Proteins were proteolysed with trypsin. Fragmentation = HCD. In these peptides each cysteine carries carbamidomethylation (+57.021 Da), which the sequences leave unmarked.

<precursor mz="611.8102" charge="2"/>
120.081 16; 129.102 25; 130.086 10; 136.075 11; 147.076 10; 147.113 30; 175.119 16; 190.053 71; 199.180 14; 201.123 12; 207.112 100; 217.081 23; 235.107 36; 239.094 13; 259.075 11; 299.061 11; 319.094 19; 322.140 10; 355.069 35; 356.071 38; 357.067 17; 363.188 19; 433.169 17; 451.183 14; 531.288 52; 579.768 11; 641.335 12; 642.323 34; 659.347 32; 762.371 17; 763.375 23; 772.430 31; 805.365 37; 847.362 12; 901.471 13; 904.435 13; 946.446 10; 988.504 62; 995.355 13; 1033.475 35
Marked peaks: y1 +K at 147.113, y6 at 531.288, y7 +Q at 659.347, y8 +I at 772.430, y9 +E at 901.471, y10 +S at 988.504, b2 +SF at 235.107, b3 +S at 322.140, b4 +E at 451.183, y1-H2O at 129.102, y1-NH3 at 130.086, y7-NH3 at 642.323, b4-H2O at 433.169, a2 at 207.112, int(SE) at 217.081, imm. F at 120.081
Peptide: SFSEIQGGGNVK
Chance of being right: 99%
Other possibilities: nothing close
Modified residues: none | Elemental formula: C52H83N15O19 | Calculated mass: 1221.5990 Da